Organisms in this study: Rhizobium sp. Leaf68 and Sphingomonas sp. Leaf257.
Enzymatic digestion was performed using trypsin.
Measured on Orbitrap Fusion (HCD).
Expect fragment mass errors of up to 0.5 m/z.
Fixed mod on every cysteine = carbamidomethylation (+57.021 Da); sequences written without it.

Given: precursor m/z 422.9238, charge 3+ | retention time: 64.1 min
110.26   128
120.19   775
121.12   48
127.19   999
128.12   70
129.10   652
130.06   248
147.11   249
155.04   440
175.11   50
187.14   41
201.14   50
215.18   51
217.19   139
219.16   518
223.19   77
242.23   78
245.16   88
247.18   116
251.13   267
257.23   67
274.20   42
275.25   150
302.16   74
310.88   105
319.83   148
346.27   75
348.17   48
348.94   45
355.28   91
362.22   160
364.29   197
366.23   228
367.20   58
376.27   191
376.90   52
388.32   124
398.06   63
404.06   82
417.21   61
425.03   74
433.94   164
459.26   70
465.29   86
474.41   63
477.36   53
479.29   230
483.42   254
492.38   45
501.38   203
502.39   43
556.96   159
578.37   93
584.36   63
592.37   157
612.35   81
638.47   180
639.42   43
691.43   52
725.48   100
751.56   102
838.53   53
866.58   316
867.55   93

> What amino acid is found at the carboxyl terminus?
The residue is lysine (K).

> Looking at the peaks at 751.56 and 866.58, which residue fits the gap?
Difference 115.02, in line with aspartate (D) (residue mass 115.03).

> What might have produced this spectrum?
GPFVDLHLLKK
Confidence in the match: 0.99

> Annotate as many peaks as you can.
147.11 y1 | 275.25 y2 | 388.32 y3 | 501.38 y4 | 638.47 y5 | 319.83 y5++ | 751.56 y6 | 376.27 y6++ | 866.58 y7 | 433.94 y7++ | 556.96 y9++ | 404.06 y10+++ | 155.04 b2 | 302.16 b3 | 129.10 y1-H2O | 257.23 y2-H2O | 127.19 a2 | 274.20 a3 | 483.42 y8++ or y4-H2O | 120.19 imm. F | 502.39 y4 13C | 639.42 y5 13C | 867.55 y7 13C

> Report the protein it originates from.
30S ribosomal protein S19 (rpsS, A0ABU5LV97, Sphingomonas sanguinis), residues 8 to 18; the same sequence is also encoded elsewhere (other genes: 1).

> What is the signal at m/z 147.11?
What appears at m/z 147.11 is y1, namely the last residue (K), charge 1+.

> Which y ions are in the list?
y1, y2, y3, y4, y5, y6, y7, y9 and y10.